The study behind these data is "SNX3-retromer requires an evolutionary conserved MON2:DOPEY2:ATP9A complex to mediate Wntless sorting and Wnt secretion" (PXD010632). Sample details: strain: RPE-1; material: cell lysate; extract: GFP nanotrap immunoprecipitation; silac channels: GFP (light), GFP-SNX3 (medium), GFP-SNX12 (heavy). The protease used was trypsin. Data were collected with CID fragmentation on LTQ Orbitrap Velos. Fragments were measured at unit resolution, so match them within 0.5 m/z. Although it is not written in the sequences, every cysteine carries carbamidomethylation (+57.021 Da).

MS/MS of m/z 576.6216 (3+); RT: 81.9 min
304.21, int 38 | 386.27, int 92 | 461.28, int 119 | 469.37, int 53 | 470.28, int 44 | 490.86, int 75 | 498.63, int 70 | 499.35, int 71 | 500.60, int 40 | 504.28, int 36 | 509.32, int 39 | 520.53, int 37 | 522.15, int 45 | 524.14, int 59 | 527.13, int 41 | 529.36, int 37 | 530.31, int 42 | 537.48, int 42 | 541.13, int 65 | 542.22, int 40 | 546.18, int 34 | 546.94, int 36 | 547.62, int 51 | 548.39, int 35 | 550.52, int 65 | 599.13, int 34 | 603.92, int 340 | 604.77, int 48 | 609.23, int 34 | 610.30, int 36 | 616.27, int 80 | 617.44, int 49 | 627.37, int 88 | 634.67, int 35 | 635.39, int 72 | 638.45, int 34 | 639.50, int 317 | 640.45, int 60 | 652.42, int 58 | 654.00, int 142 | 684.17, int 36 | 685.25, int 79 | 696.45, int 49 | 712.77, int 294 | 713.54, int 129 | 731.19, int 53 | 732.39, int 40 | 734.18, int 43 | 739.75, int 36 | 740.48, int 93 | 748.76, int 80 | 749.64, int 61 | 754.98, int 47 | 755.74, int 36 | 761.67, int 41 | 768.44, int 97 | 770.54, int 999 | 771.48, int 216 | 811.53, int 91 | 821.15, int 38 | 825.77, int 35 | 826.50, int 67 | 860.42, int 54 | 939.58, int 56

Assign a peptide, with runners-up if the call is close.
1. STDFAPIK(+8)EDFGQEK(+8) | secure

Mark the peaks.
469.37 (y4) | 616.27 (y5) | 860.42 (y7) | 603.92 (y10^2+) | 639.50 (y11^2+) | 712.77 (y12^2+) | 770.54 (y13^2+) | 304.21 (b3) | 522.15 (b5)